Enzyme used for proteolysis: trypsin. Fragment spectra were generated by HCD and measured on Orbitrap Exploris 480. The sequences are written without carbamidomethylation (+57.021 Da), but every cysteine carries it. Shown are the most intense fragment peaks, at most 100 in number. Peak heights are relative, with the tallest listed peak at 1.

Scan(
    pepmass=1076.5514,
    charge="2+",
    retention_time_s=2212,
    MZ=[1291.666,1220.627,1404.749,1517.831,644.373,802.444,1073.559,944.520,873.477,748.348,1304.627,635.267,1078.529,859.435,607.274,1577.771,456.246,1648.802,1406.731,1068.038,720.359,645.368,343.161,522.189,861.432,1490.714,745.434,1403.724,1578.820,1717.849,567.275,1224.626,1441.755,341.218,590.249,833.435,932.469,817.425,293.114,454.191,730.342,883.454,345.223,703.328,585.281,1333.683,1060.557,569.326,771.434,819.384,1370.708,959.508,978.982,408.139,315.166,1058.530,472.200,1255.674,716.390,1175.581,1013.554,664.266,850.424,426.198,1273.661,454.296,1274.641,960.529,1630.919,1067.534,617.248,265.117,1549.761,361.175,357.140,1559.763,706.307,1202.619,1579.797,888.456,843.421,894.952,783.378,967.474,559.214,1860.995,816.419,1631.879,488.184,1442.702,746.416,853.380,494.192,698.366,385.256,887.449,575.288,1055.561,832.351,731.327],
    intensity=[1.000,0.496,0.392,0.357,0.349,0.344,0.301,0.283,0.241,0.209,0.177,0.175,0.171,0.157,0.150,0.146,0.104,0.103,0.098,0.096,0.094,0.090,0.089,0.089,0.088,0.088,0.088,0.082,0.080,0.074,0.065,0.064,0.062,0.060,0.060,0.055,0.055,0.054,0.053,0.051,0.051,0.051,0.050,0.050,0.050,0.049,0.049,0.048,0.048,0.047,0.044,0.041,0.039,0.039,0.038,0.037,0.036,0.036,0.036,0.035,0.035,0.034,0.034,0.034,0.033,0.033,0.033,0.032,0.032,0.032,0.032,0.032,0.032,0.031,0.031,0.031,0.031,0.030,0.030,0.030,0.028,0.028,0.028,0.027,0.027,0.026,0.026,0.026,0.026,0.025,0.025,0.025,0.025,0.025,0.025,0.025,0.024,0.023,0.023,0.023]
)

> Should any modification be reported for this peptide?
None.

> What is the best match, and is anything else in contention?
YEDGGILIAFEAAGTPTTGLR
Assignment confidence: 99%

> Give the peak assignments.
265.117 a2
293.114 b2
341.218 GGIL internal
343.161 DGGI internal
345.223 y3
408.139 b3
494.192 a5
522.189 b5
607.274 a6
617.248 b6-H2O
635.267 b6
644.373 y6
720.359 a7
730.342 b7-H2O
748.348 b7
802.444 y8
833.435 a8
843.421 b8-H2O
861.432 b8
873.477 y9
932.469 b9
944.520 y10
1055.561 y11-H2O
1067.534 precursor-H2O 2+
1068.038 precursor-NH3 2+
1073.559 y11
1202.619 y12-H2O
1220.627 y12
1273.661 y13-H2O
1274.641 y13-NH3
1291.666 y13
1404.749 y14
1490.714 b15-H2O
1517.831 y15
1630.919 y16
Further peaks fit a co-eluting peptide: DATSMASSVEDTAATVEELAR (2+, m/z 1077.49): y6 716.390, y10 1060.557, y12 1304.627, y15 1577.771, y16 1648.802